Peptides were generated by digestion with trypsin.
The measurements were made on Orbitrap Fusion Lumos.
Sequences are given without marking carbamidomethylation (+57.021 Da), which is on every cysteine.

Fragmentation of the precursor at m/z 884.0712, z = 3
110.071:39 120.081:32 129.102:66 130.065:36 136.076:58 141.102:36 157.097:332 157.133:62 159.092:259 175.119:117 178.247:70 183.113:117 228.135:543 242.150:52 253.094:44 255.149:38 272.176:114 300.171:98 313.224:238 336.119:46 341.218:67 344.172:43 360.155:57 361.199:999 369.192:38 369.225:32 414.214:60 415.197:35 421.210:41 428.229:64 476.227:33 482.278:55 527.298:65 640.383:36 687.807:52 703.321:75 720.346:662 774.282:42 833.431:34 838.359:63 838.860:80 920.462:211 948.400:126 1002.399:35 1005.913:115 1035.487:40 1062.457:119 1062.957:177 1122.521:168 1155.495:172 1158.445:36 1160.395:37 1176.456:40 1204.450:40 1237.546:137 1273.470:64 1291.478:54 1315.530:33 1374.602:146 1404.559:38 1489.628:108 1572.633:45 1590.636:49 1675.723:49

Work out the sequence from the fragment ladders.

Precursor m/z 884.0712 at 3+ works out to 2649.192 Da neutral mass.

y fragments, read from the C-terminus, starting with one water and one proton (19.018):
y1 175.119: +156.101 = R
y2 361.199: +186.080 = W
y3 476.227: +115.028 = D
y5 720.346: +244.119 = a mass that would fit F + P, or L/I + M
y6 833.431: +113.085 = L/I
y7 920.462: +87.031 = S
y8 1035.487: +115.025 = D
y9 1122.521: +87.034 = S
y10 1237.546: +115.025 = D
y11 1374.602: +137.056 = H
y12 1489.628: +115.026 = D
y13 1675.723: +186.095 = W
From the last y ion to the whole peptide (MH+): 974.48 = residues left unassigned

Starting from a proton (1.007), the b series reads from the N-terminus:
b(n) 157.097: +156.090 = a mass that would fit R, or G + V
b(n) 228.135: +71.038 = A
b(n) 341.218: +113.083 = L/I
b(n) 527.298: +186.080 = W
b(n) 640.383: +113.085 = L/I

From b 640.383, y 1675.723 and the neutral mass: 335.10 = residues left unassigned

Partial sequence: (156.090 Da)ALWL(335.10 Da)WDHDSDSL(244.119 Da)DWR. L is written for L/I.

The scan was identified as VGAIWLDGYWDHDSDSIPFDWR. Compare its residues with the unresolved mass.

The gap of 156.090 is VG, calculated 156.090.
The gap of 335.10 is DGY, calculated 335.112.
The gap of 244.119 is PF, calculated 244.121.
The peptide's calculated mass is 2649.192 Da.

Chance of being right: 99%
Ion assignments: 110.071 imm. H, 120.081 imm. F, 129.102 a2, 136.076 imm. Y, 157.097 b2, 159.092 imm. W, 175.119 y1, 228.135 b3, 242.150 int. GAI, 253.094 int. DH, 272.176 int. IW-CO, 300.171 int. IW, 313.224 a4, 336.119 int. DGY, 341.218 b4, 344.172 y2-NH3, 360.155 int. PFD, 361.199 y2, 415.197 int. WLD, 428.229 int. GAIW, 476.227 y3, 527.298 b5, 640.383 b6, 687.807 y11²⁺, 703.321 y5-NH3, 720.346 y5, 833.431 y6, 838.359 y13²⁺, 838.860 y13²⁺+i, 920.462 y7, 948.400 y15²⁺, 1005.913 y16²⁺, 1035.487 y8, 1062.457 y17²⁺, 1062.957 y17²⁺+i, 1122.521 y9, 1155.495 y18²⁺, 1237.546 y10, 1374.602 y11, 1489.628 y12, 1675.723 y13